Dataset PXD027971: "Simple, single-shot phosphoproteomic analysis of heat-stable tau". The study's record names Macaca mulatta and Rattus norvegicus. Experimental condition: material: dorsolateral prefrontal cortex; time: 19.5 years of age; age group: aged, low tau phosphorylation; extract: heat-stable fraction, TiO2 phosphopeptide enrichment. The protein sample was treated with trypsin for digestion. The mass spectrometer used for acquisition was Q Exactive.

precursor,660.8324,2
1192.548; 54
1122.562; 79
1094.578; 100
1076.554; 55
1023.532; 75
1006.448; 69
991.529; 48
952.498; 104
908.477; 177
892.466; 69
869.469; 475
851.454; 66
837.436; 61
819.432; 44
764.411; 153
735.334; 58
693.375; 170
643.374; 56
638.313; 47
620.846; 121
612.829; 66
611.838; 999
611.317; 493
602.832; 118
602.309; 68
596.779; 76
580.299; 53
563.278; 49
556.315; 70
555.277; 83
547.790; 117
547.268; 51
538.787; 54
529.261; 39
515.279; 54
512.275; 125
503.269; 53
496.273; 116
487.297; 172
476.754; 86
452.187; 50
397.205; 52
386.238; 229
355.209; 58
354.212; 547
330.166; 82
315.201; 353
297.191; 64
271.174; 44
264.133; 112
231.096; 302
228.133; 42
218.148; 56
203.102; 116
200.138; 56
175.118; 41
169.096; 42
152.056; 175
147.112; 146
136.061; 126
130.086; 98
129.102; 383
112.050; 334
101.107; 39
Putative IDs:
* KAAT(+79.97)PEKEAPAK: secure, 99%
Modified residues: phosphorylation on T4
Matched intensity: 59%
Bond coverage: 10 of 11
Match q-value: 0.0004
Measured neutral mass: 1319.650 Da
Order not shown by the fragments: P5-E6
Labelled peaks: 147.11: y1, 218.15: y2, 315.20: y3, 386.24: y4, 515.28: y5, 643.37: y6, 869.47: y8, 1192.55: y11, 596.78: y11++, 200.14: b2, 271.17: b3, 452.19: b4, 1006.45: b9, 129.10: y1-H2O, 130.09: y1-NH3, 297.19: y3-H2O, 851.45: y8-H2O, 952.50: y9-H3PO4, 476.75: y9-H3PO4++, 1023.53: y10-H3PO4, 512.28: y10-H3PO4++, 1094.58: y11-H3PO4, 547.79: y11-H3PO4++, 354.21: b4-H3PO4, 580.30: b6-H3PO4, 837.44: b8-H3PO4, 908.48: b9-H3PO4, 503.27: b10-H3PO4++, 538.79: b11-H3PO4++, 101.11: a1, 611.84: precursor-H3PO4++, 169.10: internal-AP, 555.28: internal-PEKEA